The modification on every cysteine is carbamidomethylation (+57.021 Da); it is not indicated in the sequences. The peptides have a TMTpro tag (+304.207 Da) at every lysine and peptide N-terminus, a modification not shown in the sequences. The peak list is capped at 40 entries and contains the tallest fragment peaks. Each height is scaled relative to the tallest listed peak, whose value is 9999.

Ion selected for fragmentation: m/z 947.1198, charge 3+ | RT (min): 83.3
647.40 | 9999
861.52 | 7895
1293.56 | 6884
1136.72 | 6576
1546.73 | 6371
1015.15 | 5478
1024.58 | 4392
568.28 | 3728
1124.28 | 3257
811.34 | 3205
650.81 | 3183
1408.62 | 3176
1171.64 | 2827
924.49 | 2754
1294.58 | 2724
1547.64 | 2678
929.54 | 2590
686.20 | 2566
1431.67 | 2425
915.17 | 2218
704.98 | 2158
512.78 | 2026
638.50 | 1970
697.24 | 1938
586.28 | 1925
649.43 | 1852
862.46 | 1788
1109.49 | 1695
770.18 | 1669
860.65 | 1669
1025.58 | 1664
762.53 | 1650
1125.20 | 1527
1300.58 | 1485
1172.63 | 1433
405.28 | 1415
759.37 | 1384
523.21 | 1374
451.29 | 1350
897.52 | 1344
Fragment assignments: 405.28 = y3 +TER, 568.28 = y4 +Y, 697.24 = y5 +E, 811.34 = y6 +N, 924.49 = y7 +L, 1109.49 = y9 +GQ, 1293.56 = y11 +PS, 647.40 = y11(2+), 1408.62 = y12 +D, 704.98 = y12(2+), 770.18 = y13(2+) +M, 649.43 = b4, 762.53 = b5 +L, 861.52 = b6 +V, 1024.58 = b7 +Y, 512.78 = b7(2+), 1171.64 = b8 +F, 586.28 = b8(2+), 1300.58 = b9 +E, 650.81 = b9(2+), 1431.67 = b10 +M, 1546.73 = b11 +D, 1015.15 = b16(2+), 1136.72 = b18(2+) +NE, 638.50 = y11-H2O(2+), 862.46 = b6 iso1, 1025.58 = b7 iso1, 1172.63 = b8 iso1, 1294.58 = y11 iso1, 1547.64 = b11 iso1
Likeliest peptide: TGGELVYFEMDPSGQLNEYTER (99%)
Modified residues: only the fixed ones; Calculated mass: 2838.3343 Da; Matched intensity: 84%; Backbone bonds with an ion: 14 of 21; Taxon: Homo sapiens; Neutral mass: 2838.338 Da; Peptide ends: one end was not made by the enzyme; Residues the ladder does not order: T1-E4, P12-S13, G14-Q15, T20-R22

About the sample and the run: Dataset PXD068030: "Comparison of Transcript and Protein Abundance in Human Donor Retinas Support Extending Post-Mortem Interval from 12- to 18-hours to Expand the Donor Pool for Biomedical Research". Organism of origin: Homo sapiens. Conditions of this sample: material: retina (macular punch inferior to fovea); mixed in multiplex: post-mortem interval 12 h and 18 h, 7 donors; fraction: high pH fraction 21% acetonitrile. Protease for the digest: trypsin. Spectra were recorded on Orbitrap Eclipse using CID fragmentation. MS2 resolution: low (0.5 m/z tolerance).